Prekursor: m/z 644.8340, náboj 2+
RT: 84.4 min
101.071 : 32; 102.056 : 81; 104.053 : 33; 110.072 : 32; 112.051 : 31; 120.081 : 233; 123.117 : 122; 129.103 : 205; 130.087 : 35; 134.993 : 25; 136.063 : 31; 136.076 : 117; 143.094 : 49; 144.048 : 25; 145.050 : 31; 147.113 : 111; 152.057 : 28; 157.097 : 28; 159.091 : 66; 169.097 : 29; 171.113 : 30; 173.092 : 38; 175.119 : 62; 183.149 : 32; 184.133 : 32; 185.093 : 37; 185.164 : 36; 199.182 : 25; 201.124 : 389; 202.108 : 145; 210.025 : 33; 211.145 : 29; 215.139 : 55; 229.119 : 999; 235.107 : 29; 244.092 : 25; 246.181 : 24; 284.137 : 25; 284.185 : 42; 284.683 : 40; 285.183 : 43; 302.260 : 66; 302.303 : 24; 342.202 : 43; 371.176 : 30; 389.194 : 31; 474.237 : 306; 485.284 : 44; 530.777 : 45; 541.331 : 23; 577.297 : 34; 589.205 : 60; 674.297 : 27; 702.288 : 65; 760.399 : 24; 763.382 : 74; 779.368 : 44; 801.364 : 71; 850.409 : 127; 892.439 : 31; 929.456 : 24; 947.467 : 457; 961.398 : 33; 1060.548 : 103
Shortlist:
1. VELPSWCDLVK, probability 99%
Modifications: none
Formula: C59H93N13O17S
Mass error: +0.1 ppm
Bonds covered: 7 of 10
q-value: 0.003
Protein: 40S ribosomal protein S19 (Esi_0187_0055, D7FP92)
Protein positions: 33-43
Ion assignments: Imm-E = 102.056, y(1)-H2O = 129.103, y(1)-NH3 = 130.087, y(1) = 147.113, int(PS-CO) = 157.097, Imm-W = 159.091, int(LP-CO) = 183.149, int(PS) = 185.093, a(2) = 201.124, int(LP) = 211.145, b(2) = 229.119, y(2) = 246.181, b(3) = 342.202, y(8)(2+) = 474.237, y(9)(2+) = 530.777, y(5) = 577.297, int(PSWCD) = 589.205, int(PSWCDL) = 702.288, y(6) = 763.382, y(7) = 850.409, y(8)-H2O = 929.456, y(8) = 947.467, y(9) = 1060.548

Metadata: The analysed material came from Ectocarpus siliculosus. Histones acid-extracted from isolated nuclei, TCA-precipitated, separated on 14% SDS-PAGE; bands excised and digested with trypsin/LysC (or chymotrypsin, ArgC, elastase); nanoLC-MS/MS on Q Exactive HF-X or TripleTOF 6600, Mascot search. Recorded for this sample: strain: Ec32; material: histones from isolated nuclei; extract: acid-extracted histones, SDS-PAGE gel band, protease digest. The sample was digested using trypsin. Fragmentation by HCD; spectra measured on Q Exactive HF-X.